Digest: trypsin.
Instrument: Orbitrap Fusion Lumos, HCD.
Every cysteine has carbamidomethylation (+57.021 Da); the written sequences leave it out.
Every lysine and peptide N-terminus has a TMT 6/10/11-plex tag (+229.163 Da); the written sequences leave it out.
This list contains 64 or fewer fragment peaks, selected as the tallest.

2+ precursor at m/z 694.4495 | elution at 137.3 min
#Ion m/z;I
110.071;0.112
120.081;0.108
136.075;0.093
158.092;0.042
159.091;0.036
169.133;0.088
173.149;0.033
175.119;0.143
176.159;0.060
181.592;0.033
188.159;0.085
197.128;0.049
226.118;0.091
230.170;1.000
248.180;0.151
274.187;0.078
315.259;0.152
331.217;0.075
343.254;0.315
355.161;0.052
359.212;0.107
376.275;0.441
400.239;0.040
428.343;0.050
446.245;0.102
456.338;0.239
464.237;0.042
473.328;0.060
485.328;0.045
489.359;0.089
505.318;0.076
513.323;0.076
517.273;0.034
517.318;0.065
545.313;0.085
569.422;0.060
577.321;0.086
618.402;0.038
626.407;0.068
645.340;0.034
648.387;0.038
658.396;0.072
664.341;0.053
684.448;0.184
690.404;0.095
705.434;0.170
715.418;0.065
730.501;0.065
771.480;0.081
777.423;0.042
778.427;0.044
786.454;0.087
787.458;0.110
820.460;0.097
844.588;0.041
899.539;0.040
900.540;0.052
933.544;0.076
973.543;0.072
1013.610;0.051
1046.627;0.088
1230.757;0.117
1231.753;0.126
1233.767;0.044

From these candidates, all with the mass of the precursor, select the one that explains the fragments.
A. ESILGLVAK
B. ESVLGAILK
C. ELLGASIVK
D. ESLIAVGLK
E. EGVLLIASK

B, sequence ESVLGAILK. Compare the matched b and y ions: 3 for A, 10 for B, 2 for C, 5 for D and 2 for E.

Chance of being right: 0.99
Fragment ions:
230.170: cleaved tag
331.217: a1
359.212: b1
376.275: y1
446.245: b2
489.359: y2
517.318: a3
545.313: b3
658.396: b4
715.418: b5
730.501: y5
786.454: b6
899.539: b7
Looks chimeric with: LLIDSLEK, 2+, precursor 694.94. Ions: b2 456.338, y2 505.318, b3 569.422, y3 618.402, b4 684.448, y4 705.434, b5 771.480, y5 820.460, y6 933.544, b7 1013.610, y7 1046.627